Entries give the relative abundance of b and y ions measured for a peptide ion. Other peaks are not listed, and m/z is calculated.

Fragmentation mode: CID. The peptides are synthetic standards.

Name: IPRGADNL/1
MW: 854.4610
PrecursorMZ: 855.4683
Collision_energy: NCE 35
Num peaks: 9
367.245 19 b3
424.267 4 b4
432.209 1 y4
489.230 1 y5
495.304 24 b5
610.331 999 b6
645.331 182 y6
724.374 82 b7
742.384 258 y7

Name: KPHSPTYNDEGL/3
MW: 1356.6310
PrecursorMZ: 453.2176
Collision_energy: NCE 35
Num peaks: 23
132.102 30 y1
182.111 1 b3^2+
189.123 153 y2
226.155 30 b2
274.153 1 b5^2+
318.166 9 y3
324.677 6 b6^2+
363.214 3 b3
406.208 9 b7^2+
433.193 13 y4
463.230 17 b8^2+
520.743 88 b9^2+
547.236 4 y5
547.299 4 b5
585.265 641 b10^2+
613.775 999 b11^2+
648.346 1 b6
710.299 1 y6
811.347 1 y7
811.410 1 b7
908.400 1 y8
925.453 1 b8
995.432 1 y9

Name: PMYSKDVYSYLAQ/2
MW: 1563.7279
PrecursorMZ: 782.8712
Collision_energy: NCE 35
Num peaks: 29
229.101 19 b2
331.198 151 y3
392.164 87 b3
411.197 4 b7^2+
479.196 38 b4
494.261 154 y4
536.244 42 b9^2+
581.293 352 y5
587.293 18 y10^2+
607.291 150 b5
617.776 148 b10^2+
668.825 75 y11^2+
674.318 510 b11^2+
709.837 715 b12^2+
722.318 196 b6
734.345 162 y12^2+
744.356 483 y6
821.386 731 b7
843.425 142 y7
958.452 45 y8
984.450 999 b8
1071.482 380 b9
1086.547 50 y9
1173.579 157 y10
1234.545 499 b10
1336.642 200 y11
1347.629 936 b11
1418.666 856 b12
1467.682 12 y12

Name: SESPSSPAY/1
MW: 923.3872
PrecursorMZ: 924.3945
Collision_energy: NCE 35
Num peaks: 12
304.114 13 b3
350.171 337 y3
401.167 14 b4
437.203 101 y4
488.199 15 b5
524.235 16 y5
575.231 415 b6
621.288 999 y6
672.284 58 b7
708.320 733 y7
743.321 380 b8
837.362 2 y8

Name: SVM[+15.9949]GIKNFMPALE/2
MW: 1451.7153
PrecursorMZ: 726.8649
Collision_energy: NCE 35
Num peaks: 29
261.145 86 y2
332.182 10 y3
334.143 12 b3
391.165 11 b4
429.234 705 y4
447.231 3 b8^2+
475.244 5 y8^2+
504.249 80 b5
512.751 12 b9^2+
560.275 130 y5
560.297 130 y10^2+
561.278 50 b10^2+
596.796 203 b11^2+
632.344 28 b6
633.815 68 y11^2+
653.338 208 b12^2+
683.349 20 y12^2+
707.343 20 y6
746.387 18 b7
821.386 20 y7
893.455 80 b8
949.481 84 y8
1024.495 999 b9
1062.565 12 y9
1119.587 34 y10
1121.548 8 b10
1192.585 98 b11
1266.622 9 y11
1305.669 9 b12

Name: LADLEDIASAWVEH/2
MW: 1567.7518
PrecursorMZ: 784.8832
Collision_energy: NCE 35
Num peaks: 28
285.119 37 y2
300.155 97 b3
384.188 251 y3
400.190 1 y7^2+
413.239 59 b4
514.246 33 y9^2+
542.282 148 b5
570.267 630 y4
635.309 14 y11^2+
641.304 381 y5
657.309 229 b6
692.823 25 y12^2+
728.336 946 y6
728.341 946 y13^2+
770.393 322 b7
799.373 999 y7
841.430 471 b8
912.457 248 y8
928.462 173 b9
999.499 224 b10
1027.484 550 y9
1156.527 344 y10
1185.579 235 b11
1269.611 56 y11
1284.647 50 b12
1384.638 77 y12
1413.690 31 b13
1455.675 4 y13

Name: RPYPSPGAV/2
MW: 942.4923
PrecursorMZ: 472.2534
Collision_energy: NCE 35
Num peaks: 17
189.123 24 y2
246.145 10 y3
254.161 230 b2
301.158 6 b5^2+
343.198 313 y4
349.685 15 b6^2+
378.195 211 b7^2+
413.714 999 b8^2+
417.224 72 b3
430.230 8 y5
514.277 9 b4
527.282 39 y6
601.309 331 b5
690.346 166 y7
698.362 13 b6
755.383 75 b7
826.421 266 b8

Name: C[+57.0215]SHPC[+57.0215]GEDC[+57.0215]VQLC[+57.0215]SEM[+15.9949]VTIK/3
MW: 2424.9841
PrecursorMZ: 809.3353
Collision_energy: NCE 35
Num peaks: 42
241.594 10 b4^2+
260.197 84 y2
304.178 9 y5^2+
321.610 32 b5^2+
350.121 5 b6^2+
361.245 270 y3
385.129 203 b3
412.215 12 y7^2+
460.313 120 y4
472.155 9 b8^2+
482.182 81 b4
492.230 187 y8^2+
552.171 115 b9^2+
601.705 220 b10^2+
607.348 239 y5
612.802 363 y10^2+
642.212 101 b5
662.336 147 y11^2+
665.734 956 b11^2+
699.234 95 b6
722.276 999 b12^2+
736.391 243 y6
802.291 232 b13^2+
823.423 463 y7
828.276 66 b7
845.807 147 b14^2+
892.897 56 y15^2+
910.329 195 b15^2+
943.303 78 b8
972.912 101 y16^2+
983.454 939 y8
983.846 939 b16^2+
1021.439 62 y17^2+
1083.905 341 b18^2+
1089.968 19 y18^2+
1096.538 704 y9
1103.334 58 b9
1140.447 645 b19^2+
1202.402 197 b10
1224.596 274 y10
1330.461 194 b11
1443.545 66 b12

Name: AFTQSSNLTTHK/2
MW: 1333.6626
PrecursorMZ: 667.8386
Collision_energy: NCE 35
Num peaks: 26
219.113 43 b2
284.172 50 y2
320.160 51 b3
357.201 13 y6^2+
385.219 94 y3
444.233 16 y8^2+
448.219 29 b4
486.267 208 y4
508.262 73 y9^2+
535.251 67 b5
558.786 999 y10^2+
594.786 51 b11^2+
599.351 127 y5
622.283 101 b6
632.320 202 y11^2+
713.394 193 y6
736.326 17 b7
800.426 270 y7
849.410 85 b8
887.458 522 y8
950.458 27 b9
1015.517 130 y9
1051.505 20 b10
1116.564 136 y10
1188.564 112 b11
1263.633 1 y11

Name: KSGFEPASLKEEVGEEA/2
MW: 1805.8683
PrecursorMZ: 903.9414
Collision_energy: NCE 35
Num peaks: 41
273.156 3 b3
348.140 7 y3
405.162 27 y4
420.224 52 b4
459.240 5 b9^2+
502.251 9 y9^2+
504.230 91 y5
523.287 9 b10^2+
549.267 466 b5
581.285 12 y11^2+
587.809 28 b11^2+
629.812 24 y12^2+
633.273 33 y6
646.320 33 b6
652.330 55 b12^2+
694.333 26 y13^2+
701.864 333 b13^2+
717.357 189 b7
730.375 97 b14^2+
762.315 64 y7
794.896 647 b15^2+
796.378 44 y15^2+
804.389 153 b8
839.894 47 y16^2+
859.418 842 b16^2+
890.410 123 y8
917.473 377 b9
1003.494 120 y9
1045.568 251 b10
1090.526 145 y10
1161.563 40 y11
1174.610 127 b11
1258.616 999 y12
1303.653 248 b12
1387.659 73 y13
1402.721 213 b13
1459.743 39 b14
1534.727 22 y14
1588.785 24 b15
1591.749 83 y15
1678.781 78 y16

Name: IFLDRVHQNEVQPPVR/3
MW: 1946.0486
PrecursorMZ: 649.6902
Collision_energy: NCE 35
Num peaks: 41
186.124 2 y3^2+
261.160 72 b2
274.187 10 y2
323.190 11 b5^2+
348.214 3 y6^2+
371.240 32 y3
374.244 29 b3
412.735 8 y7^2+
441.253 39 b7^2+
468.293 311 y4
489.271 26 b4
505.283 185 b8^2+
533.786 42 y9^2+
562.304 111 b9^2+
596.352 283 y5
602.315 179 y10^2+
626.825 549 b10^2+
645.372 1 b5
651.849 2 y11^2+
676.359 227 b11^2+
695.420 186 y6
729.900 182 y12^2+
740.389 425 b12^2+
744.440 103 b6
787.413 218 y13^2+
788.915 43 b13^2+
824.462 85 y7
837.442 49 b14^2+
843.955 999 y14^2+
881.499 189 b7
886.976 61 b15^2+
917.490 245 y15^2+
938.505 164 y8
1009.558 25 b8
1066.564 32 y9
1123.601 14 b9
1203.623 3 y10
1252.643 4 b10
1302.691 1 y11
1351.712 7 b11
1479.770 6 b12

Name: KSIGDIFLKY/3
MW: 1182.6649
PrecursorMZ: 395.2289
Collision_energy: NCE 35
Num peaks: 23
165.113 95 b3^2+
182.081 335 y1
212.134 61 y3^2+
216.134 4 b2
251.137 14 b5^2+
285.668 911 y4^2+
307.679 306 b6^2+
310.176 138 y2
329.218 11 b3
342.210 84 y5^2+
381.213 689 b7^2+
386.240 236 b4
423.260 921 y3
428.234 12 y7^2+
437.755 119 b8^2+
484.776 7 y8^2+
501.267 787 b5
528.292 32 y9^2+
570.329 999 y4
614.351 686 b6
683.413 14 y5
761.419 43 b7
874.503 38 b8

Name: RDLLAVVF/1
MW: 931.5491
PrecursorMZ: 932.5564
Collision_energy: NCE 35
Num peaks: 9
265.155 3 y2
272.135 87 b2
385.219 49 b3
435.260 7 y4
498.303 98 b4
569.341 196 b5
668.409 442 b6
767.477 999 b7
776.455 1 y7

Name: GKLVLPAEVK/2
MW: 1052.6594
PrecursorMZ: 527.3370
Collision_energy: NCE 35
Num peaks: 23
186.124 280 b2
246.181 139 y2
256.184 3 b5^2+
272.160 2 y5^2+
299.208 175 b3
328.703 1 y6^2+
340.229 2 b7^2+
375.224 6 y3
398.276 287 b4
404.750 3 b8^2+
434.779 11 y8^2+
446.261 13 y4
454.284 15 b9^2+
498.826 41 y9^2+
511.360 308 b5
543.314 481 y5
608.413 3 b6
656.398 651 y6
679.450 9 b7
755.466 749 y7
808.493 307 b8
868.550 999 y8
907.561 63 b9